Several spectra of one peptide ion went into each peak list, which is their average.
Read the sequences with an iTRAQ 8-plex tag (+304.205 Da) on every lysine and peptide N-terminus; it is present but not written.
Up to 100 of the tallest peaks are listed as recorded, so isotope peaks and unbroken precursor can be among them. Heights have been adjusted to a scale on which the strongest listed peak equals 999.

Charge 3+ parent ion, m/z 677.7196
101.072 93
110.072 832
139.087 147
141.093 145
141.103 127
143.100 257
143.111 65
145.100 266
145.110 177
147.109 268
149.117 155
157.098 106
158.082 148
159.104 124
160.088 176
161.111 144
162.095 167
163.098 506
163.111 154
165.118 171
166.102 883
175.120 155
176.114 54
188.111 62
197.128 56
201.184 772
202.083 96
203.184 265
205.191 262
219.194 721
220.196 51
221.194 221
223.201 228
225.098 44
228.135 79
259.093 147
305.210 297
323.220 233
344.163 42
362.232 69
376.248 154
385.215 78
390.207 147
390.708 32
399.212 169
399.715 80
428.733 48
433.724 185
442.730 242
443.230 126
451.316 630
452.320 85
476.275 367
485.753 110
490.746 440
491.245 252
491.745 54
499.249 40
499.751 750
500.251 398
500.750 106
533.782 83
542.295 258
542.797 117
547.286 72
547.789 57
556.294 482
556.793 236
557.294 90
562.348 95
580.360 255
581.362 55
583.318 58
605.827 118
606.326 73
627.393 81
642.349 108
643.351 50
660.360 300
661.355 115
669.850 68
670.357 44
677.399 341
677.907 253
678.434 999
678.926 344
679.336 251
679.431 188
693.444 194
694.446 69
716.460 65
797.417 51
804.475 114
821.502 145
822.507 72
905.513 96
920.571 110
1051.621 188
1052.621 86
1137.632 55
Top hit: GNPSHSNLVQIEK, 99%
Modifications: only the fixed ones
Monoisotopic mass: 2030.1370 Da
Bond coverage: 11 of 12
Stretches of unproven order: P3-S4
Annotated peaks: y1 = 451.316 | y2 = 580.360 | y3 = 693.444 | y4 = 821.502 | y5 = 920.571 | b1 = 362.232 | b2 = 476.275 | b4 = 660.360 | b5 = 797.417 | b5++ = 399.212 | b6++ = 442.730 | b7++ = 499.751 | b8++ = 556.294 | b9++ = 605.827 | b10++ = 669.850 | y2-H2O = 562.348 | y4-NH3 = 804.475 | b4-H2O = 642.349 | b5-H2O++ = 390.207 | b6-H2O++ = 433.724 | b7-H2O++ = 490.746 | b8-H2O++ = 547.286 | immonium Q = 101.072 | immonium H = 110.072 | tag ion = 305.210 | b5-H2O++ iso1 = 390.708 | b5++ iso1 = 399.715 | b6++ iso1 = 443.230 | y1 iso1 = 452.320 | b7-H2O++ iso1 = 491.245 | b7-H2O++ iso2 = 491.745 | b7++ iso1 = 500.251 | b7++ iso2 = 500.750 | b8-H2O++ iso1 = 547.789 | b8++ iso1 = 556.793 | b8++ iso2 = 557.294 | y2 iso1 = 581.362 | b9++ iso1 = 606.326 | b4-H2O iso1 = 643.351 | b4 iso1 = 661.355 | b10++ iso1 = 670.357 | y3 iso1 = 694.446 | y4 iso1 = 822.507

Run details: The analysed material came from Escherichia coli. Fragmentation: HCD.